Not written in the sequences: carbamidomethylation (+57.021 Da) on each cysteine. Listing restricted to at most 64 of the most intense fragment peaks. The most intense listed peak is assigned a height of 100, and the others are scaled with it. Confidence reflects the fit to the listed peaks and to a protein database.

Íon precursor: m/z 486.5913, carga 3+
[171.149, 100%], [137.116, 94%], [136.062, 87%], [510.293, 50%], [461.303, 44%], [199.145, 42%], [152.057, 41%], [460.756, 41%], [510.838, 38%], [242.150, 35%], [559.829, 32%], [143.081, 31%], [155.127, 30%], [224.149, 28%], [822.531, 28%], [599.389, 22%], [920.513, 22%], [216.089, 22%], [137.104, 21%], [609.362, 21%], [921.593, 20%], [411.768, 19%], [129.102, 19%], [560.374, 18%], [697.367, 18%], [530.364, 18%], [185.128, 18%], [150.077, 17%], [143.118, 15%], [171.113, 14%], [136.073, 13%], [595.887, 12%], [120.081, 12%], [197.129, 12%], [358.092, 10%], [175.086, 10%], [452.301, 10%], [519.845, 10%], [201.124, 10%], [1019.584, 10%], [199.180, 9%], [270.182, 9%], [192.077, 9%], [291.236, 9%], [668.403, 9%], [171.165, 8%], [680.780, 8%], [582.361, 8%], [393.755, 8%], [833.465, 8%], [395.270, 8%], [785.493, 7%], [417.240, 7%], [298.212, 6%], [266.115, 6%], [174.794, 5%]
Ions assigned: 155.13 [y1 +K(+8.01)] | 291.24 [y2 +K(+8.01)] | 143.08 [b2 +AA] | 242.15 [b3 +V] | 137.12 [y1-H2O] | 530.36 [y5-H3PO4] | 697.37 [y6-H3PO4] | 833.47 [y7-H3PO4] | 417.24 [y7-H3PO4^2] | 920.51 [y8-H3PO4] | 460.76 [y8-H3PO4^2] | 1019.58 [y9-H3PO4] | 510.29 [y9-H3PO4^2] | 559.83 [y10-H3PO4^2] | 609.36 [y11-H3PO4^2] | 270.18 [int. AVV] | 298.21 [int. VVV]
Match: AAVVVSK(+8.01)S(+79.97)GS(+79.97)LK(+8.01)K(+8.01) (prob. 0.98)
Chemical formula: C38[13C]18H106N10[15N]6O23P2
Calculated mass: 1456.7518 Da
Organism: Homo sapiens
Measured neutral mass: 1456.752 Da

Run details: organism=Homo sapiens. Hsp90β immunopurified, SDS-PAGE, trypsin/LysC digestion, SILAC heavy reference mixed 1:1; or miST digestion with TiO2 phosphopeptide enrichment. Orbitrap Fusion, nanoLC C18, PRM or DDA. Instrument | Orbitrap Fusion.